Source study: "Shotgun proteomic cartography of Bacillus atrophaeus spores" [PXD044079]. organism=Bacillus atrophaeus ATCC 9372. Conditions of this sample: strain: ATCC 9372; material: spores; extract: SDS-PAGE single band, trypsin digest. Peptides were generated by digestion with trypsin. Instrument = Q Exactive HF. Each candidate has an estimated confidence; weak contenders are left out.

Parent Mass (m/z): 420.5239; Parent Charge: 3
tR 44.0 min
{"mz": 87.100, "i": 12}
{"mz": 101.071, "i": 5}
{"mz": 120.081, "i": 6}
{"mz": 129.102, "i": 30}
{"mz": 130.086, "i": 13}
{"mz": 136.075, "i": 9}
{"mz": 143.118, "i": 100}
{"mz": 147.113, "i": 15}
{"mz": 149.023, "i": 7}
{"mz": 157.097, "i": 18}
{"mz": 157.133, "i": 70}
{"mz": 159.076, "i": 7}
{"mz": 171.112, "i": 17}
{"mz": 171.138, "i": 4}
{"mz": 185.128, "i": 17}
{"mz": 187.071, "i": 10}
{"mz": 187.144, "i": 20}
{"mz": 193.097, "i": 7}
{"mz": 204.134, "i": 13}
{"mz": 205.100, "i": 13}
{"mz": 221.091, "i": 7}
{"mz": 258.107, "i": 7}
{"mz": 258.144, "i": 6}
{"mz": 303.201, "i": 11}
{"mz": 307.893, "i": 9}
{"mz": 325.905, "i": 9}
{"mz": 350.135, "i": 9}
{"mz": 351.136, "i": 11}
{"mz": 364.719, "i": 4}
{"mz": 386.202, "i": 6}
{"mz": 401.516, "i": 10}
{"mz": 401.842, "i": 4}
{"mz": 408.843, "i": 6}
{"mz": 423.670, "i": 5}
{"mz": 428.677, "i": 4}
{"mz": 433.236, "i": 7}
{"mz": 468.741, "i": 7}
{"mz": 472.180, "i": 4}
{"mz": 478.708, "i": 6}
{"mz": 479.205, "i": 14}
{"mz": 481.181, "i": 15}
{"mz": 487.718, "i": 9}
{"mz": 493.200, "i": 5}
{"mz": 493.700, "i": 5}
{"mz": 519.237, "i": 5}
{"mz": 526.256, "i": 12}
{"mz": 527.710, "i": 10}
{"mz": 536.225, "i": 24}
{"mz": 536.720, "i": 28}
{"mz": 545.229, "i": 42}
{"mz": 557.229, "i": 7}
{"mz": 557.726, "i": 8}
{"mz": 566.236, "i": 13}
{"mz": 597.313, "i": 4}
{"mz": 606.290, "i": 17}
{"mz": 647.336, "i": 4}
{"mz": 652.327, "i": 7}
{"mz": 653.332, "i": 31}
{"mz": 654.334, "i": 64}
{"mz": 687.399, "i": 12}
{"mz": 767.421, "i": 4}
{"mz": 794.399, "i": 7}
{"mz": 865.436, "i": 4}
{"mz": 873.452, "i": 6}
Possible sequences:
1. GLDAAFKDEQK, carrying a calcium ion in place of two protons (+37.947 Da) at an undetermined site - 90%
Source protein: Electron carrier protein (BATR1942_02915, A0ABN3Z7X8)
Residues: 93-103
Measured neutral mass: 1258.550 Da
Ions assigned: immonium Q (101.071), immonium F (120.081), y(1)-H2O (129.102), y(1)-NH3 (130.086), a(2) (143.118), y(1) (147.113), b(2) (171.112), y(2)-NH3 (258.144), y(3)-H2O (386.202), y(10) 3+ (401.516), b(8) 2+ (428.677), y(8) 2+ (468.741), b(9) 2+ (493.200), b(9) 2+ M+1 (493.700), y(4) (519.237), y(9)-H2O 2+ (536.225), y(9)-NH3 2+ (536.720), y(9) 2+ (545.229), b(10) 2+ (557.229), b(10) 2+ M+1 (557.726), y(5) (647.336), y(6) (794.399), y(7) (865.436)